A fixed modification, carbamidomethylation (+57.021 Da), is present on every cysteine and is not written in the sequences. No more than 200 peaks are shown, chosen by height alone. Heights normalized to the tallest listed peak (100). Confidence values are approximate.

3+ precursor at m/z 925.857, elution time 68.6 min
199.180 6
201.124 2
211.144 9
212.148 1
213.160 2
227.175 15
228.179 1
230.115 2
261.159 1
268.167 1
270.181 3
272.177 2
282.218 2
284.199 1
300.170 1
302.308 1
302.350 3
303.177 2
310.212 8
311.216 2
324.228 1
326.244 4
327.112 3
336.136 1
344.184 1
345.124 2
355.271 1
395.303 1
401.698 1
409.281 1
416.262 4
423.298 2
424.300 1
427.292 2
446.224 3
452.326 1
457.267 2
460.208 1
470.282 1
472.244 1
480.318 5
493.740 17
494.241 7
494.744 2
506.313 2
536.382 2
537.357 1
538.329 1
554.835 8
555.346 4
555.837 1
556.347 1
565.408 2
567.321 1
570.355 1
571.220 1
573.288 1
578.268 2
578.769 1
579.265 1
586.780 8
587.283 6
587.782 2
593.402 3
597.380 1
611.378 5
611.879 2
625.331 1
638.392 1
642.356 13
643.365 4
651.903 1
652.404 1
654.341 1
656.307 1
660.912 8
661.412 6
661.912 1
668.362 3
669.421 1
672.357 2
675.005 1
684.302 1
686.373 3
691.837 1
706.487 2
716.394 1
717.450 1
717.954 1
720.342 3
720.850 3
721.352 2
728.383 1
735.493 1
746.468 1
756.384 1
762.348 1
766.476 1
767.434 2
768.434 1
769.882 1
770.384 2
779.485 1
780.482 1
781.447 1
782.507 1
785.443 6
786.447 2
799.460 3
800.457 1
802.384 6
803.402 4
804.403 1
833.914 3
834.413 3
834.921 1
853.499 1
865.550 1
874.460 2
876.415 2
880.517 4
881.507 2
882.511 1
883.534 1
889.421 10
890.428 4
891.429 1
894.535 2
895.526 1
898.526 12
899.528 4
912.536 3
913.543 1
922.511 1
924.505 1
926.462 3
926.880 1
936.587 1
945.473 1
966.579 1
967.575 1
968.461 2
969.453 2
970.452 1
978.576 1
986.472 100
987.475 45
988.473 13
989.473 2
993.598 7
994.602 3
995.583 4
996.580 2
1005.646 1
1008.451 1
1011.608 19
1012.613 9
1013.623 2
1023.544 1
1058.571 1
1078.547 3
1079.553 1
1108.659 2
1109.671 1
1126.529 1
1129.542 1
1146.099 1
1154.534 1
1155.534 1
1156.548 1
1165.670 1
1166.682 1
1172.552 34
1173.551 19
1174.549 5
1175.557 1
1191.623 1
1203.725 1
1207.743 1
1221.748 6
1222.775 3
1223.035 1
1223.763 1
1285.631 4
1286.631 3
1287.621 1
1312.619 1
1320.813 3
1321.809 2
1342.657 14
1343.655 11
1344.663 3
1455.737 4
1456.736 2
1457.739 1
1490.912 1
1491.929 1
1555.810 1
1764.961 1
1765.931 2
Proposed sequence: LLVTQTELLPLVLGIWPSCPELQR
P(correct): 99%
Elemental formula: C128H211N31O35S
Cleavages seen: 19 of 23
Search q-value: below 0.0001
Residues the ladder does not order: T6-E7, P20-E21, Q23-R24
Annotated peaks:
  199.18 a2
  201.12 int VT
  211.14 int LP
  212.15 int LP isotope
  213.16 int LV
  227.18 b2
  228.18 b2 isotope
  230.12 int TQ
  270.18 int VLG
  272.18 int IW-CO
  284.20 int LGI
  300.17 int IW
  303.18 y2
  310.21 int PLV
  311.22 int PLV isotope
  324.23 int LLP
  326.24 b3
  327.11 int PSC-H2O
  344.18 int TEL
  345.12 int PSC
  401.70 y6^2
  409.28 b4-H2O
  416.26 y3
  423.30 int LPLV
  424.30 int LPLV isotope
  427.29 b4
  457.27 int TELL
  480.32 int PLVLG
  493.74 y8^2
  494.24 y8^2 isotope
  494.74 y8^2 2nd isotope
  555.35 b5
  556.35 b5 isotope
  571.22 int PSCPE
  578.27 y9-NH3^2
  578.77 y9-NH3^2 isotope
  579.27 y9-NH3^2 2nd isotope
  586.78 y9^2
  587.28 y9^2 isotope
  587.78 y9^2 2nd isotope
  593.40 int PLVLGI
  625.33 y5-NH3
  638.39 b6-H2O
  642.36 y5
  643.37 y5 isotope
  684.30 int PSCPEL
  767.43 b7-H2O
  768.43 b7-H2O isotope
  785.44 b7
  786.45 b7 isotope
  802.38 y6
  874.46 y15-NH3^2
  880.52 b8-H2O
  889.42 y7
  890.43 y7 isotope
  891.43 y7 2nd isotope
  898.53 b8
  899.53 b8 isotope
  968.46 y8-H2O
  969.45 y8-NH3
  970.45 y8-NH3 isotope
  986.47 y8
  987.48 y8 isotope
  988.47 y8 2nd isotope
  989.47 y8 3rd isotope
  993.60 b9-H2O
  994.60 b9-H2O isotope
  1011.61 b9
  1012.61 b9 isotope
  1013.62 b9 2nd isotope
  1108.66 b10
  1109.67 b10 isotope
  1154.53 y9-H2O
  1155.53 y9-NH3
  1172.55 y9
  1173.55 y9 isotope
  1174.55 y9 2nd isotope
  1175.56 y9 3rd isotope
  1203.73 b11-H2O
  1221.75 b11
  1285.63 y10
  1286.63 y10 isotope
  1320.81 b12
  1321.81 b12 isotope
  1342.66 y11
  1343.66 y11 isotope
  1344.66 y11 2nd isotope
  1455.74 y12
  1456.74 y12 isotope
  1457.74 y12 2nd isotope
  1490.91 b14
  1764.96 y15

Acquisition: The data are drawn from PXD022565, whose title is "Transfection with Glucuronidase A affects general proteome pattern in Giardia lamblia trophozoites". This one is from Giardia duodenalis assemblage B. Sample conditions: strain: WBC6; material: trophozoites; genotype: wild type (untransfected); medium: modified TYI-S-33. The protease here was trypsin. Precursors were fragmented using HCD; instrument: Q Exactive HF.